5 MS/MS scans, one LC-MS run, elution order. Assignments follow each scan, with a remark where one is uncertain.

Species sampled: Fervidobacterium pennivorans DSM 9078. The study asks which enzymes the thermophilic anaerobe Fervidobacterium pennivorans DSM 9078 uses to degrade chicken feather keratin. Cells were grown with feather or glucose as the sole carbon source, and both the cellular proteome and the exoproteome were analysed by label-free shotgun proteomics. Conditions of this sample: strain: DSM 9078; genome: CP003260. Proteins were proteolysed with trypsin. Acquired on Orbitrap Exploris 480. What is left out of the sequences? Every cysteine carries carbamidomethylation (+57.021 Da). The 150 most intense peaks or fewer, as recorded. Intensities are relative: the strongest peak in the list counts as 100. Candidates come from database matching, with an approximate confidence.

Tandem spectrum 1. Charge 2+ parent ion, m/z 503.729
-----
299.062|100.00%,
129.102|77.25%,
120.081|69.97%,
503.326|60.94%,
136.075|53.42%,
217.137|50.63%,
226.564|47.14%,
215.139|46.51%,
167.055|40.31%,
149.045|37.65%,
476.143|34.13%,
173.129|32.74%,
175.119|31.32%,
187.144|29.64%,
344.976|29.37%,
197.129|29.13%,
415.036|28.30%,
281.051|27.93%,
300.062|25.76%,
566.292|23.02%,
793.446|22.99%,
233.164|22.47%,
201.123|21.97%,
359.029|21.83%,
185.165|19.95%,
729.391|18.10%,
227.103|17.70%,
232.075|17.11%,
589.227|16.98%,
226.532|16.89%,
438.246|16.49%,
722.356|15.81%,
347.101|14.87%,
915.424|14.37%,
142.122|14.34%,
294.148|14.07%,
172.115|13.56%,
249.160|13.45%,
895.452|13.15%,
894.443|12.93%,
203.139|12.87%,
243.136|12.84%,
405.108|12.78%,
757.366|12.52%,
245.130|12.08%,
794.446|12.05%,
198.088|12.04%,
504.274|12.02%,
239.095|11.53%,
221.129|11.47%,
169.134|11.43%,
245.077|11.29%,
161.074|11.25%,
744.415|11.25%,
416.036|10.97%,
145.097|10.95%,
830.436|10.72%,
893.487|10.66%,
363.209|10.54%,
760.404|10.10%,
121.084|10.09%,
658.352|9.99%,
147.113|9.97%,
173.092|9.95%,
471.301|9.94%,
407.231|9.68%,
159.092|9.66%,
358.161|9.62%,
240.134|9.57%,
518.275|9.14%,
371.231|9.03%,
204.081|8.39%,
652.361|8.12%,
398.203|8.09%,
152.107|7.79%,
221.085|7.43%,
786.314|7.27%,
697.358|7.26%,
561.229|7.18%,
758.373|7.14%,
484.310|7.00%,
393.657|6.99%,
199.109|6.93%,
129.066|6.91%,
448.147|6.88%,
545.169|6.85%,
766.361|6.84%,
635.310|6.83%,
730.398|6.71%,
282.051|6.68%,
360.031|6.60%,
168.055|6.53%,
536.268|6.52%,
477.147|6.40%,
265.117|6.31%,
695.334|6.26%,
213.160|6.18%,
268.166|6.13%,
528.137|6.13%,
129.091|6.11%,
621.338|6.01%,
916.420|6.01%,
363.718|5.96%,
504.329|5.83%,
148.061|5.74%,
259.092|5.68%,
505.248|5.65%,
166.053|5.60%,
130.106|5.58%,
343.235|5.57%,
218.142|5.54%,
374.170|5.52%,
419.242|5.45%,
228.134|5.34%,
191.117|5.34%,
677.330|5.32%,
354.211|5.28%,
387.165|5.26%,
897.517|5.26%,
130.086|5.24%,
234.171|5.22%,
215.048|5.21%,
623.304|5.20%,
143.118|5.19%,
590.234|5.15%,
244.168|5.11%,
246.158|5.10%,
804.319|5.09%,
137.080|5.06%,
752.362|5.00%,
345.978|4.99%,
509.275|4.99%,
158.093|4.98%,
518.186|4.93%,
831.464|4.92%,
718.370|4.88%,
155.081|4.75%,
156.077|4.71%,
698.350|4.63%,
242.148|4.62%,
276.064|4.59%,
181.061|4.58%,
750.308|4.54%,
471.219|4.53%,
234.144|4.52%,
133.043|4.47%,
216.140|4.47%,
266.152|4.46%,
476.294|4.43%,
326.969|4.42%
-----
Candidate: ACDEIQSIA
Assignment confidence: 60%
Close rivals: something unlisted, 40%
Identified fragments: b4 = 476.143, b2 = 232.075, b5 = 589.227, b3 = 347.101, y2 = 203.139, y7-H2O = 757.366, a2 = 204.081, b7-H2O = 786.314, a5 = 561.229, y7-H2O 13C = 758.373, a4 = 448.147, b4 13C = 477.147, b5 13C = 590.234, b7 = 804.319, imm(C(cam)) = 133.043

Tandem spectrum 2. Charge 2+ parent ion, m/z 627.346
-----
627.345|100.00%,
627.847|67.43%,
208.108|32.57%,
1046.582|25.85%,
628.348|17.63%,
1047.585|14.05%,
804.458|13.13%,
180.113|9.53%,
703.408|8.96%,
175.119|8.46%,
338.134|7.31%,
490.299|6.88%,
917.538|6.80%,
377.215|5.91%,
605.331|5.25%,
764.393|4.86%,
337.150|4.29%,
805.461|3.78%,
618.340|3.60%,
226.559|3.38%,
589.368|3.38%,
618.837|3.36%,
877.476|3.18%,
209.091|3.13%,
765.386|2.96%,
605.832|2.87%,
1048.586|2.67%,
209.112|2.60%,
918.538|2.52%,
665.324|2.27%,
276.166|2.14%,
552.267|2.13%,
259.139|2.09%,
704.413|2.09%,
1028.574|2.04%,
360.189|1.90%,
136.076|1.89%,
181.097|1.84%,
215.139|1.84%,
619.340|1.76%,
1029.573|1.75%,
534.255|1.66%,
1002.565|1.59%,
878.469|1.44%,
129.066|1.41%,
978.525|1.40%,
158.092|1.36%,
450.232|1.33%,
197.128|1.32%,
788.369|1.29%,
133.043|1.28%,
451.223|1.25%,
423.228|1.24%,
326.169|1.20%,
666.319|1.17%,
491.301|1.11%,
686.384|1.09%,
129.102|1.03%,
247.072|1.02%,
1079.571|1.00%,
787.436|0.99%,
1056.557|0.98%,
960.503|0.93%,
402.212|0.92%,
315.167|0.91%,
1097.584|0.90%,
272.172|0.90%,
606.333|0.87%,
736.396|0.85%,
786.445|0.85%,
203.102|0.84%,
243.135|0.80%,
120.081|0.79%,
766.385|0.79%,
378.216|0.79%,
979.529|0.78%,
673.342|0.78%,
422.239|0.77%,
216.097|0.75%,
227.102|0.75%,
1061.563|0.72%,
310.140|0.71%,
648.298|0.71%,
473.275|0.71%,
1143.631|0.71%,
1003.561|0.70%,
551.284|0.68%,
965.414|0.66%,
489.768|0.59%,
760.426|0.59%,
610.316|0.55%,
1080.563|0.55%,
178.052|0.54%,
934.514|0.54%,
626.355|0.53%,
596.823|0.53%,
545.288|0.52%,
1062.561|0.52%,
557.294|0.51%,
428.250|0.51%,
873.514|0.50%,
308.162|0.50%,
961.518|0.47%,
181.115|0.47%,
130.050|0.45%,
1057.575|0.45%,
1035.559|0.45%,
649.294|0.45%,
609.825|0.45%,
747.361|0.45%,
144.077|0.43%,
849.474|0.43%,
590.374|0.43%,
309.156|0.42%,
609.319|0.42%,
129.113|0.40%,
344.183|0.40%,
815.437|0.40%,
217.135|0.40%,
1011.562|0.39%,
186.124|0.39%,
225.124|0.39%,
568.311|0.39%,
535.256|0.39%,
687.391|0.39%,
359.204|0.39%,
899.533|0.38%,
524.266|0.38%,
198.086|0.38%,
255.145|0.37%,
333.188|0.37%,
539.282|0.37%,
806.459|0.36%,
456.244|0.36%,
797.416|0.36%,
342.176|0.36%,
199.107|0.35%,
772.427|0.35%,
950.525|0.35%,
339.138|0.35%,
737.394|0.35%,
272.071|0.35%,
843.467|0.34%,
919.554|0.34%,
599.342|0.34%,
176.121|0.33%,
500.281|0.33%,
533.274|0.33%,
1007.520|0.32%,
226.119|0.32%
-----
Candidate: none found

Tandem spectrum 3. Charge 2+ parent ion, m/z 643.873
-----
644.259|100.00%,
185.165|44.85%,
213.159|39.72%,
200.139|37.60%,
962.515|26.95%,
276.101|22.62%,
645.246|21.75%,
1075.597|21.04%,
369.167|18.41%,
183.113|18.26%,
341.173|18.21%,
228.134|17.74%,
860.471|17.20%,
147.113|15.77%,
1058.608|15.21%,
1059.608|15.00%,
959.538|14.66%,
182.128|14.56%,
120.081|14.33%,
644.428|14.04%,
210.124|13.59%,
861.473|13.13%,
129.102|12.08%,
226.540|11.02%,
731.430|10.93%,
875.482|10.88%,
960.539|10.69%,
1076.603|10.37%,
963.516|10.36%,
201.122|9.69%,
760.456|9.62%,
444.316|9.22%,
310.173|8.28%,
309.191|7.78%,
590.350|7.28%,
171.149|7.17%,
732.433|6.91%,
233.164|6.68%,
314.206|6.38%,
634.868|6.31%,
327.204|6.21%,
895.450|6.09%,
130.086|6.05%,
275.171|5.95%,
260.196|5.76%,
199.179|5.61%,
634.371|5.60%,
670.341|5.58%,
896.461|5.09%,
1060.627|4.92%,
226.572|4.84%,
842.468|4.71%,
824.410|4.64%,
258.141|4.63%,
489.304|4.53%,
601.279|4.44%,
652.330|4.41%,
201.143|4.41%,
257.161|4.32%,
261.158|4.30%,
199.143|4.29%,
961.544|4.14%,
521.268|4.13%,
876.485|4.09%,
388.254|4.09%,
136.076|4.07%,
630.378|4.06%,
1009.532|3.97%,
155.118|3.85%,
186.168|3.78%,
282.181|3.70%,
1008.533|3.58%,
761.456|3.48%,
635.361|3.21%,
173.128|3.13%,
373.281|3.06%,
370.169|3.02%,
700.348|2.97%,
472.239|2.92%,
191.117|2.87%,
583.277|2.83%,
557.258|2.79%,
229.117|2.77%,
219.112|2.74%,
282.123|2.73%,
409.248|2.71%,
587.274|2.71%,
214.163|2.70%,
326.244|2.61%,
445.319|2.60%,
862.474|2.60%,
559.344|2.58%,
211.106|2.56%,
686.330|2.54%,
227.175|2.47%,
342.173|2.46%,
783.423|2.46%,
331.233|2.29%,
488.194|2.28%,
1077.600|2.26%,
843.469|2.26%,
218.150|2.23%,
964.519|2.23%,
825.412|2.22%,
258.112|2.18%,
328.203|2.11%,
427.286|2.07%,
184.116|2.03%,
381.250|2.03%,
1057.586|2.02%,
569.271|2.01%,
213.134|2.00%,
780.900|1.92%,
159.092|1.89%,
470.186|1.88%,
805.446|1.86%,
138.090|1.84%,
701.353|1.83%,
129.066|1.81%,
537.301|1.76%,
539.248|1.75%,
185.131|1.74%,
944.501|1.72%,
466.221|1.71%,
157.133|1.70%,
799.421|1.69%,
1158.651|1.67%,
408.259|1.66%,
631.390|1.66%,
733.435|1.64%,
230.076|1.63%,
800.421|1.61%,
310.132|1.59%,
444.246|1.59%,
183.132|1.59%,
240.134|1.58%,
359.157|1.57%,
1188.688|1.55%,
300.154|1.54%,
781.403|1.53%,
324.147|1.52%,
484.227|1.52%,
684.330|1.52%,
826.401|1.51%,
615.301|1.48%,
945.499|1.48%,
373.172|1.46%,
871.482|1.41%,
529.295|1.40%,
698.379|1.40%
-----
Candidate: QVVVETADALIK at M+1
Assignment confidence: 99%
Close rivals: none in contention
Identified fragments: a2 = 200.139, b2 = 228.134, y8 = 860.471, y1 = 147.113, y10 = 1058.608, y10 13C = 1059.608, y9 = 959.538, b2-H2O = 210.124, y8 13C = 861.473, y1-H2O = 129.102, y7 = 731.430, y9 13C = 960.539, y4 = 444.316, b3-NH3 = 310.173, b3-H2O = 309.191, y7 13C = 732.433, p-H2O²⁺ 13C = 634.868, b3 = 327.204, b9-H2O = 895.450, y1-NH3 = 130.086, y2 = 260.196, p-H2O²⁺ = 634.371, y8-H2O = 842.468, b8-H2O = 824.410, a2 13C = 201.143, y9 13C2 = 961.544, y6 = 630.378, b10-H2O 13C = 1009.532, b10-H2O = 1008.533, y3 = 373.281, b4-NH3 = 409.248, y4 13C = 445.319, y8 13C2 = 862.474, y5 = 559.344, b2-NH3 = 211.106, y8-H2O 13C = 843.469, b8-H2O 13C = 825.412, y4-NH3 = 427.286, b5-H2O = 537.301, b4-H2O = 408.259, y7 13C2 = 733.435, internal-TADA = 359.157, internal-DAL = 300.154

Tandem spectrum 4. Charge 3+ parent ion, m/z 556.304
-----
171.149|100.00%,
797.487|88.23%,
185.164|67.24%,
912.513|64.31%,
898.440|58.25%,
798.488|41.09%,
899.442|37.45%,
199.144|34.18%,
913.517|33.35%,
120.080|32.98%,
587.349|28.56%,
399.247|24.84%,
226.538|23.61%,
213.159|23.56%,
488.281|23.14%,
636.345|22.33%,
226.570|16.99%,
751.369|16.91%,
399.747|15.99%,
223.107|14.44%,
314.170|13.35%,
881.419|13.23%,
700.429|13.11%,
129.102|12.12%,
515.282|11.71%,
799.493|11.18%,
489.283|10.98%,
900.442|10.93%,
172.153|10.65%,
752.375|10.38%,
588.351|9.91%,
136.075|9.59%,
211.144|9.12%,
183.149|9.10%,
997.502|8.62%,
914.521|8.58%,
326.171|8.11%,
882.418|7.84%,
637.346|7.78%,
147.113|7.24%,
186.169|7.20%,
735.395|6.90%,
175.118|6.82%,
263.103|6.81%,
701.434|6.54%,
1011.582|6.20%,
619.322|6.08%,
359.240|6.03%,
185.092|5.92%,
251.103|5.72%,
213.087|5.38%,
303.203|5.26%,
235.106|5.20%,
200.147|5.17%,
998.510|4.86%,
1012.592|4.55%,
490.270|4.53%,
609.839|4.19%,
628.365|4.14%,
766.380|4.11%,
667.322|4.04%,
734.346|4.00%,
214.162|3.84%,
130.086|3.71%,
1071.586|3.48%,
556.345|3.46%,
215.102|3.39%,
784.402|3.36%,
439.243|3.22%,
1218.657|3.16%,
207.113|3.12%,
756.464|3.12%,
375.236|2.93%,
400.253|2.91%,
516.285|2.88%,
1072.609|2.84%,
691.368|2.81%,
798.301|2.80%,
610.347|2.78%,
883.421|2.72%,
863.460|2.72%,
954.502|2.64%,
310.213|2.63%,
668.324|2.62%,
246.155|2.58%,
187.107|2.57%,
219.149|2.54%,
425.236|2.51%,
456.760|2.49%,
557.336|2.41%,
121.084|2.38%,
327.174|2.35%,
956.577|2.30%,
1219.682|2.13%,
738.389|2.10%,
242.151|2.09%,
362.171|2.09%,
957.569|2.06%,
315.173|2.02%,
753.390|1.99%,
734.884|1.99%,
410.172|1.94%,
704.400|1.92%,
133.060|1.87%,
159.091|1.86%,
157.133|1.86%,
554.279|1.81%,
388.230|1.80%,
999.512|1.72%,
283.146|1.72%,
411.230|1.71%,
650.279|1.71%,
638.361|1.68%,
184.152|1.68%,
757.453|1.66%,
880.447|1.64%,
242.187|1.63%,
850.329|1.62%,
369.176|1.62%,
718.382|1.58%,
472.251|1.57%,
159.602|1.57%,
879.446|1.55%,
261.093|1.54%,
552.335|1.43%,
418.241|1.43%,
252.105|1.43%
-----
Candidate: VVSYFDSLKIPDGVK
Assignment confidence: 95%
Close rivals: none in contention
Identified fragments: a2 = 171.149, b2 = 199.144, imm(F) = 120.080, y1-H2O = 129.102, y5 = 515.282, a2 13C = 172.153, imm(Y) = 136.075, internal-IPD = 326.171, y1 = 147.113, y3 = 303.203, b2 13C = 200.147, y11²⁺ = 609.839, y6 = 628.365, y1-NH3 = 130.086, y10 = 1071.586, y11 = 1218.657, y7 = 756.464, y5 13C = 516.285, y12²⁺ = 691.368, imm(F) 13C = 121.084, internal-IPD 13C = 327.174, y9 = 956.577, y13²⁺ = 734.884, internal-PDGV = 369.176

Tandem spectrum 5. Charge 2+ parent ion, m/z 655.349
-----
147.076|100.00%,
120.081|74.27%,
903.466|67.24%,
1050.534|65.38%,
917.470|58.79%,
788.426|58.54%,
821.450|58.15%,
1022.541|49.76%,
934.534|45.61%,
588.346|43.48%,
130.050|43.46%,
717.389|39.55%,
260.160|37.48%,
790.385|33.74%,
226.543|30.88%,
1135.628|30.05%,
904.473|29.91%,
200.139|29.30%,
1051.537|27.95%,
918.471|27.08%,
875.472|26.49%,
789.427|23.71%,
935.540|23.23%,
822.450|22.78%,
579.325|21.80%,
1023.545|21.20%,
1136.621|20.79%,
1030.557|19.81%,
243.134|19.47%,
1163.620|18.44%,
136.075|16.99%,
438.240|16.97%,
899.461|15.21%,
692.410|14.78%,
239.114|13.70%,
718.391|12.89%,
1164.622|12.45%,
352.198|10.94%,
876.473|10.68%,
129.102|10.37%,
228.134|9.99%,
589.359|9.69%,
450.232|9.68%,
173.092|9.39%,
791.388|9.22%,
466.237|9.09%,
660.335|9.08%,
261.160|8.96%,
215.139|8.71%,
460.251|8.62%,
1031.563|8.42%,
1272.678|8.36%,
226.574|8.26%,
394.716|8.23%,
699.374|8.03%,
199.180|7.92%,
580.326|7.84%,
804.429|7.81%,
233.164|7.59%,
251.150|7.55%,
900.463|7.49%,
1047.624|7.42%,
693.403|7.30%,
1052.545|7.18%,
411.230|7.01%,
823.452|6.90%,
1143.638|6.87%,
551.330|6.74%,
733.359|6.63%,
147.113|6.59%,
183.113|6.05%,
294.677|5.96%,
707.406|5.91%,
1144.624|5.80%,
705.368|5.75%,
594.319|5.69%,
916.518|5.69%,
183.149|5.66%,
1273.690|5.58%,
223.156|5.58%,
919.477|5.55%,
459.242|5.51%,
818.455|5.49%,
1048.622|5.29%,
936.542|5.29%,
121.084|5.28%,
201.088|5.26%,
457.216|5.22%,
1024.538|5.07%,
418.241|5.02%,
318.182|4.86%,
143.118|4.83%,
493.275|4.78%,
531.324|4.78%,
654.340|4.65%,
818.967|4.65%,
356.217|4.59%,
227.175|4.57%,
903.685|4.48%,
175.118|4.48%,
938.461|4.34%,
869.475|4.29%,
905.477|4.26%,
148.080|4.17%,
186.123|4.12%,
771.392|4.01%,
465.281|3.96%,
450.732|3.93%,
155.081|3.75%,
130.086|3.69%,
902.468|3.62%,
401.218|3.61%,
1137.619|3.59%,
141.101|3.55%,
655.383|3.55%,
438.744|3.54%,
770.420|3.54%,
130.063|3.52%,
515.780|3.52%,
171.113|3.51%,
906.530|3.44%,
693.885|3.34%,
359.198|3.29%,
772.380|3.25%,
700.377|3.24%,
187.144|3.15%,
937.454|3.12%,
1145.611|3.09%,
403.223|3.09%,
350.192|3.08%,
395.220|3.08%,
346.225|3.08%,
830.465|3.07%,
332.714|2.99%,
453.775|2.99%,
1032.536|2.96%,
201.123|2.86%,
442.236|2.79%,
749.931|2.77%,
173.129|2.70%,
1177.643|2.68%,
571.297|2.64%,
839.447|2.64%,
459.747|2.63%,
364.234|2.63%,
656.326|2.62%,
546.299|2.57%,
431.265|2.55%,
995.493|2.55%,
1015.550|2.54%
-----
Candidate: AGGRDYLGLFLQ
Assignment confidence: 99%
Close rivals: none in contention
Identified fragments: y1 = 147.076, imm(F) = 120.081, b9 = 903.466, b10 = 1050.534, a10 = 1022.541, y1-NH3 = 130.050, y2 = 260.160, b8 = 790.385, a11 = 1135.628, b9 13C = 904.473, b10 13C = 1051.537, a9 = 875.472, a10 13C = 1023.545, a11 13C = 1136.621, y2-NH3 = 243.134, b11 = 1163.620, imm(Y) = 136.075, b11 13C = 1164.622, a9 13C = 876.473, b8 13C = 791.388, b10 13C2 = 1052.545, b7 = 733.359, a7 = 705.368, imm(F) 13C = 121.084, b5 = 457.216, internal-GLF = 318.182, b9 13C2 = 905.477, y1 13C = 148.080, a11 13C2 = 1137.619, b8-H2O = 772.380, b11-H2O = 1145.611, internal-LGLF = 431.265